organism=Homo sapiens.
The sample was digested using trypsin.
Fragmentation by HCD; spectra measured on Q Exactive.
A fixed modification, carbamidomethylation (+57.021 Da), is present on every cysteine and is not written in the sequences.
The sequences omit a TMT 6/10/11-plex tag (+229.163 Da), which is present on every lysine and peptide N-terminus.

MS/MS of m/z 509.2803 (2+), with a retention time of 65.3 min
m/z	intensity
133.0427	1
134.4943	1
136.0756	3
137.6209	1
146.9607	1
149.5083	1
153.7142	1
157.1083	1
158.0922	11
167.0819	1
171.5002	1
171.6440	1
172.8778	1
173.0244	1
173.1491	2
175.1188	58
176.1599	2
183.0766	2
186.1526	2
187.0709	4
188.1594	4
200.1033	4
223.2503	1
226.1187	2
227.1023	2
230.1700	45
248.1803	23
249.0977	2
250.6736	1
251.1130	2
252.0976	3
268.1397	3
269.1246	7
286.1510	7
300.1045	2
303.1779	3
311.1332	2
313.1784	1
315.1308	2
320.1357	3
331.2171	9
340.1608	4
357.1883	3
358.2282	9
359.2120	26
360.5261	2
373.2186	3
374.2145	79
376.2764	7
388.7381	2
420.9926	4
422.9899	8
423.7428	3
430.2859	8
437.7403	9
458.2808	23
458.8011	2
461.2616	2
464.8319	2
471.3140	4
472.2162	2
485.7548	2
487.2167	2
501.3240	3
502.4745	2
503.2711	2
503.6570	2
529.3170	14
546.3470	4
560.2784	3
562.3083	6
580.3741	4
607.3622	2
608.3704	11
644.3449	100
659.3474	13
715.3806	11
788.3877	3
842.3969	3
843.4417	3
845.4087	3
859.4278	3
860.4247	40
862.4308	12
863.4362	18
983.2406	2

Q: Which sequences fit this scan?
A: EVADAQR
Conf.: 99%

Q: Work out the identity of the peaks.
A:
157.1083 → y1-H2O
158.0922 → y1-NH3
175.1188 → y1
187.0709 → AD internal
200.1033 → AQ internal
230.1700 → intact tag
286.1510 → y2-NH3
303.1779 → y2
315.1308 → DAQ internal
331.2171 → a1
357.1883 → y3-NH3
359.2120 → b1
374.2145 → y3
430.2859 → a2
458.2808 → b2
472.2162 → y4-NH3
501.3240 → a3
529.3170 → b3
560.2784 → y5
644.3449 → b4
659.3474 → y6
715.3806 → b5
843.4417 → b6

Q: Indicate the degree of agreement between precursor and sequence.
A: The m/z should be 509.2800 in theory, so the error is +0.7 ppm.

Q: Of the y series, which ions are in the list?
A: y1, y2, y3, y5 and y6.

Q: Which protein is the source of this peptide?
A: Cingulin (CGN, Q9P2M7), residues 886 to 892.